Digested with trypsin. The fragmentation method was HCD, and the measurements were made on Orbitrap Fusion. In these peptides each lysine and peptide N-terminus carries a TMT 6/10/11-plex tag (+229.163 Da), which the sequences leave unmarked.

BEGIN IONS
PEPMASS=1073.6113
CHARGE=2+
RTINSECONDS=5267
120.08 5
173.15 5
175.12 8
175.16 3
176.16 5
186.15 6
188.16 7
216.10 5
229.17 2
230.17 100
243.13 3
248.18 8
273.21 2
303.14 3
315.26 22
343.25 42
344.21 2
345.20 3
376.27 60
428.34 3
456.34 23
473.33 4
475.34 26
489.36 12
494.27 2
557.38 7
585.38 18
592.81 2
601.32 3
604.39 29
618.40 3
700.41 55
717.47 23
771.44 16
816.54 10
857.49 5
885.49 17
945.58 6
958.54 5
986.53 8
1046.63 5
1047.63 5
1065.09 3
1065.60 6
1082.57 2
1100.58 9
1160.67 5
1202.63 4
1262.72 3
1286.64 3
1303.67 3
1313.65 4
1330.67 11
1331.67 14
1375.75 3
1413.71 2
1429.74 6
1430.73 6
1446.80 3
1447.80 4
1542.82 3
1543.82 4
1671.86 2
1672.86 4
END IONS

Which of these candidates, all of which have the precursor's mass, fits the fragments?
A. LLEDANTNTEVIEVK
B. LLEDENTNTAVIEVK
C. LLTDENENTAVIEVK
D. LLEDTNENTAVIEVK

The answer is A.

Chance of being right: 0.90
Peak labels:
376.27	y1
475.34	y2
604.39	y3
717.47	y4
816.54	y5
945.58	y6
1046.63	y7
1160.67	y8
1375.75	y10
1446.80	y11
343.25	b1
456.34	b2
585.38	b3
700.41	b4
771.44	b5
885.49	b6
986.53	b7
1100.58	b8
1330.67	b10
1429.74	b11
1542.82	b12
1671.86	b13
1543.82	y12-H2O
1672.86	y13-H2O
1082.57	b8-H2O
1313.65	b10-NH3
315.26	a1
428.34	a2
557.38	a3
857.49	a6
958.54	a7
1065.09	precursor-NH3^2
216.10	internal NT
243.13	internal LE
230.17	cleaved tag
1047.63	y7 13C
1065.60	precursor-NH3^2 13C
1331.67	b10 13C
1430.73	b11 13C
1447.80	y11 13C